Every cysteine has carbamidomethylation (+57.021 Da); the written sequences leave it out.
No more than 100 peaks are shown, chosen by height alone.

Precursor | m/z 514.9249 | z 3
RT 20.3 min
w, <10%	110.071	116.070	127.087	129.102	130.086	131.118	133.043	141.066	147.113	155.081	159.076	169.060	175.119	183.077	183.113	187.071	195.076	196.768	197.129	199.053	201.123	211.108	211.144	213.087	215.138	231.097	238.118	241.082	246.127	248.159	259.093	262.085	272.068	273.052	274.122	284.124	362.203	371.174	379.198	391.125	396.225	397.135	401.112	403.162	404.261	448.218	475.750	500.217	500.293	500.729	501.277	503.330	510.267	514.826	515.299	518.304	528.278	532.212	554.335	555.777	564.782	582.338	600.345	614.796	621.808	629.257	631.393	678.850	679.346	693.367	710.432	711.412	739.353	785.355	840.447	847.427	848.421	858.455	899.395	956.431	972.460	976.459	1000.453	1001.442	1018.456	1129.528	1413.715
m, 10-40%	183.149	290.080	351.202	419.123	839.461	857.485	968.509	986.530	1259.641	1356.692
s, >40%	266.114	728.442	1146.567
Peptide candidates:
1. EGPLCEEPIRNTK (confidence 0.99)
Mods: only the fixed ones
Chemical formula: C64H107N19O23S
Calculated monoisotopic mass: 1541.7508 Da
Mass error: +1.3 ppm
Bonds covered: 12 of 12
Protein match: Tr-type G domain-containing protein (SMACR_05788, A0A8S8ZHF0)
Protein positions: 791-803
Organism: Sordaria macrospora
Measured neutral mass: 1541.753 Da
Stretches of unproven order: none
Annotated peaks:
| m/z | ion |
|---|---|
| 147.113 | y1 |
| 248.159 | y2 |
| 362.203 | y3 |
| 518.304 | y4 |
| 631.393 | y5 |
| 728.442 | y6 |
| 857.485 | y7 |
| 986.530 | y8 |
| 1146.567 | y9 |
| 1259.641 | y10 |
| 1356.692 | y11 |
| 678.850 | y11^2+ |
| 1413.715 | y12 |
| 187.071 | b2 |
| 284.124 | b3 |
| 129.102 | y1-H2O |
| 130.086 | y1-NH3 |
| 116.070 | y2-NH3^2+ |
| 500.293 | y4-H2O |
| 501.277 | y4-NH3 |
| 710.432 | y6-H2O |
| 711.412 | y6-NH3 |
| 968.509 | y8-H2O |
| 1129.528 | y9-NH3 |
| 564.782 | y9-H2O^2+ |
| 621.808 | y10-NH3^2+ |
| 169.060 | b2-H2O |
| 266.114 | b3-H2O |
| 379.198 | b4-H2O |
| 159.076 | a2 |
| 127.087 | internal GP-CO |
| 155.081 | internal GP |
| 183.149 | internal PL-CO |
| 211.144 | internal PL |
| 231.097 | internal EE-CO |
| 241.082 | internal EE-H2O |
| 246.127 | internal LC-CO |
| 259.093 | internal EE |
| 262.085 | internal CE-CO |
| 272.068 | internal CE-H2O |
| 274.122 | internal LC |
| 290.080 | internal CE |
| 371.174 | internal PLC |
| 401.112 | internal CEE-H2O |
| 403.162 | internal LCE |
| 419.123 | internal CEE |
| 500.217 | internal PLCE |
| 582.338 | internal PIRNT |
| 629.257 | internal PLCEE |
| 133.043 | imm. C(cam) |
| 679.346 | y11^2+ isotope |

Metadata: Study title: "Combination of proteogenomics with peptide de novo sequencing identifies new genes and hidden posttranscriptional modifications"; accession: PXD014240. This sample is of Sordaria macrospora origin. Sample details: strain: R19027 (wild type); genotype: wild type; genome: PRJNA391581; material: mycelium; time: 7 days; medium: BMM liquid medium; method: trypsin digestion, pH 8. The peptides result from digestion with trypsin.